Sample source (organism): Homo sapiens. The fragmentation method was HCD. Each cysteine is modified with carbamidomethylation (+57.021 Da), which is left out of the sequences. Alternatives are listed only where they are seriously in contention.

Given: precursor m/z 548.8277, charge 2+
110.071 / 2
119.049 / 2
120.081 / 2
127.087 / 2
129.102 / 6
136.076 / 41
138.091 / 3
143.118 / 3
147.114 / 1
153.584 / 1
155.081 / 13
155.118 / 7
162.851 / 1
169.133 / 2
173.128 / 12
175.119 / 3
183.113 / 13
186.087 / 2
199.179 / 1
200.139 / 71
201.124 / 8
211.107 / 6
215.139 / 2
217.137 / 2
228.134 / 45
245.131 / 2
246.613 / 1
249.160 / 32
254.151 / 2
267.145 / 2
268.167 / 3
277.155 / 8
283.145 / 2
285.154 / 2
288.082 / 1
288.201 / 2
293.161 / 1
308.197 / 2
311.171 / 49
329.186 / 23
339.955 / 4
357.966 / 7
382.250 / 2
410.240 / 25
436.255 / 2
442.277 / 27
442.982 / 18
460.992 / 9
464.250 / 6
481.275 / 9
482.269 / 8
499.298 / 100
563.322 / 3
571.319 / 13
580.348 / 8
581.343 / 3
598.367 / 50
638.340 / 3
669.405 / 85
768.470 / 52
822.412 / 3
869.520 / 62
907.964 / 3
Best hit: NLTVAVGPLGR [0.99]
Mods: none
Elemental formula: C48H85N15O14
Theoretical neutral mass: 1095.6400 Da
Matched intensity: 71%
Bonds covered: 6 of 10
Protein: SH3 domain-containing YSC84-like protein 1 (SH3YL1, Q96HL8)
Location: 125-135
Assignments:
127.087	int. GP-CO
155.081	int. GP
173.128	int. TV-CO
175.119	y1
183.113	int. TV-H2O
200.139	a2
201.124	int. TV
211.107	b2-NH3
215.139	int. LT
228.134	b2
254.151	int. VGP
268.167	int. GPL
311.171	b3-H2O
329.186	b3
410.240	b4-H2O
442.277	y4
481.275	b5-H2O
499.298	y5
580.348	b6-H2O
581.343	y6-NH3
669.405	y7
768.470	y8
869.520	y9